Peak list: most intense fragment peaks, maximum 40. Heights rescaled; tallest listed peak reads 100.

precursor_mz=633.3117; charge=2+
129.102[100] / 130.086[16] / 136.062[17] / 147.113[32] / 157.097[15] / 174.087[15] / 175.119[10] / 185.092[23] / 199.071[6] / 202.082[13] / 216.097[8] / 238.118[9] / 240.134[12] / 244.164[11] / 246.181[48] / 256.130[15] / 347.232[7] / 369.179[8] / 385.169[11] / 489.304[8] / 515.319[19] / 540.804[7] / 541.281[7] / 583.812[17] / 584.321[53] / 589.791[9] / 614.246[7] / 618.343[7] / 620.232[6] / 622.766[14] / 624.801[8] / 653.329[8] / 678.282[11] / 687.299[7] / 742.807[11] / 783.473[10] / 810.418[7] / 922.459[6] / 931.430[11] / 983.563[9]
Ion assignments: y1-H2O (129.102), y1-NH3 (130.086), y1 (147.113), a2 (157.097), b2 (185.092), b3-H2O (238.118), y2 (246.181), b3 (256.130), y3 (347.232), int PAEA (369.179), b4 (385.169), y5 (515.319), y11-H3PO4++ (540.804), precursor-H3PO4++ (584.321), y11++ (589.791), precursor-NH3++ (624.801), b7-H3PO4 (653.329), y8-H3PO4 (783.473), y7 (810.418), b10-H3PO4 (922.459), y10-H3PO4 (983.563)
Top candidate: SPAEAKS[Phospho]PATVK, 99%
Elemental formula: C51H89N14O21P
Cleavages seen: 9 of 11
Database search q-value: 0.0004
Source protein: Neurofilament heavy polypeptide (Nefh, P19246)
Protein positions: 631-642
Taxon: Mus musculus
Order not shown by the fragments: K6-S7, P8-A9

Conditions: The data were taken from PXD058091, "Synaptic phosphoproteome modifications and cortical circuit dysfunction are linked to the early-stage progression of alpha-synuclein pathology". In terms of species, the sample is from Mus musculus. Recorded for this sample: strain: C57; material: sensorimotor cortex homogenate; treatment: monomeric alpha-synuclein (control); time: 3 months post-injection; extract: phosphopeptide enrichment (PolyMAC). Digestion enzyme: trypsin. Which instrument and fragmentation? Orbitrap Fusion Lumos and HCD.